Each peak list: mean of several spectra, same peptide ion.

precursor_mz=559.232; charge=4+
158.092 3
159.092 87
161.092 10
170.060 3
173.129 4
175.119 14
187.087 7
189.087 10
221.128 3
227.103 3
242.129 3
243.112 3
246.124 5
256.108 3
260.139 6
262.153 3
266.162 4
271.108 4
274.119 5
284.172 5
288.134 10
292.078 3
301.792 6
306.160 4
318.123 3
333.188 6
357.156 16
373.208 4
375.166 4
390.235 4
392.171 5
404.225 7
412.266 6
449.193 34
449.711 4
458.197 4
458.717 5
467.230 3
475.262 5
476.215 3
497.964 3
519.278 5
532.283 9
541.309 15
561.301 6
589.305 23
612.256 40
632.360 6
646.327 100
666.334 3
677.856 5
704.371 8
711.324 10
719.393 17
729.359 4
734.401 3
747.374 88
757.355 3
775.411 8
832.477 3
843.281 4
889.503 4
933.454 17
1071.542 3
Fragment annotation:
175.119,y1
262.153,y2
333.188,y3
404.225,y4
475.262,y5
532.283,y6
589.305,y7
646.327,y8
747.374,y9
933.454,y10
467.230,y10^2
158.092,y1-NH3
729.359,y9-H2O
458.717,y10-NH3^2
161.092,internal TS-CO
189.087,internal TS
243.112,internal GGGA
246.124,internal SW-CO
256.108,internal SW-H2O
260.139,internal WT-CO
274.119,internal SW
288.134,internal WT
357.156,internal TSW-H2O
375.166,internal TSW
476.215,internal TSWT
159.092,W immonium
Likeliest peptide: S(+79.97)DQY(+79.97)GRVFTSWTGGGAAASR 0.45; alternatively SDQY(+79.97)GRVFT(+79.97)SWTGGGAAASR 0.25; alternatively S(+79.97)DQYGRVFT(+79.97)SWTGGGAAASR 0.15; alternatively SDQY(+79.97)GRVFTS(+79.97)WTGGGAAASR 0.05
Positional isomers that this scan does not fully resolve.

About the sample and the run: Species sampled: Escherichia coli. Frag. method: HCD.